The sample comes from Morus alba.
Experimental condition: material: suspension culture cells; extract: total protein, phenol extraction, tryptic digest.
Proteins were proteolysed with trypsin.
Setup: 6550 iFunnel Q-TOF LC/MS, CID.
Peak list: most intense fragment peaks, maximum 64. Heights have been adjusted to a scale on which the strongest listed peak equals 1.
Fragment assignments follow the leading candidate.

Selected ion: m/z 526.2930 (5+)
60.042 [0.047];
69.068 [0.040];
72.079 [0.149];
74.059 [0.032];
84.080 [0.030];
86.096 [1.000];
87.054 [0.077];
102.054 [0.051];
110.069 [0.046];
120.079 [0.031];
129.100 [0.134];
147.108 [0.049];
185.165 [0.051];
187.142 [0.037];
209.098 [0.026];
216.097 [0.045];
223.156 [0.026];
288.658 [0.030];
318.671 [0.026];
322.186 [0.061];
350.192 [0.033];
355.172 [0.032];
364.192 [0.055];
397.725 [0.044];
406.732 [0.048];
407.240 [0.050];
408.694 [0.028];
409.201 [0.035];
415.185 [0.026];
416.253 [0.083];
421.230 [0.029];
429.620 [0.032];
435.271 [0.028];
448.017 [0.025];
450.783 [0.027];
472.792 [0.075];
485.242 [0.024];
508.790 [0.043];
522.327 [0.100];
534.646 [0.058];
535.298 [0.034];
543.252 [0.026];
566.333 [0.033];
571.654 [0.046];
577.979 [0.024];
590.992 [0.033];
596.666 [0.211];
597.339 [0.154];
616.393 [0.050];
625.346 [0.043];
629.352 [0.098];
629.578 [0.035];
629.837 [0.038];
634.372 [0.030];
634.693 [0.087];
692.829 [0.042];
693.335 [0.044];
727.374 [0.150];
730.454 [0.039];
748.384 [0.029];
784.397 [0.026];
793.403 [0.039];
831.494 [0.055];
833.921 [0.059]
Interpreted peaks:
m/z 74.059: y1^2
m/z 616.393: y5
m/z 730.454: y6
m/z 831.494: y7
m/z 416.253: y7^2
m/z 472.792: y8^2
m/z 522.327: y9^2
m/z 534.646: y14^3
m/z 596.666: y16^3
m/z 322.186: b3
m/z 435.271: b4
m/z 727.374: b6
m/z 364.192: b6^2
m/z 692.829: b12^2
m/z 407.240: y7-H2O^2
m/z 784.397: b14-NH3^2
m/z 833.921: b15-NH3^2
m/z 216.097: int(TN)
m/z 415.185: int(IGED)
m/z 543.252: int(HLYE)
m/z 72.079: immonium V
m/z 84.080: immonium K-NH3
m/z 86.096: immonium L/I
m/z 87.054: immonium N
m/z 102.054: immonium E
m/z 110.069: immonium H
m/z 693.335: b12^2 isotope
Possible peptides:
- LAHLYEIGEDKDLSVLTNVELKK (high)
Modifications: none; Formula: C118H195N29O38; Monoisotopic mass: 2626.4218 Da; Intensity explained: 62%; Cleavages seen: 12 of 22; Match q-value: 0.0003; Measured neutral mass: 2626.429 Da; Residues the ladder does not order: L1-H3, Y5-E6, G8-E9, D10-D12, L13-S14, V19-K22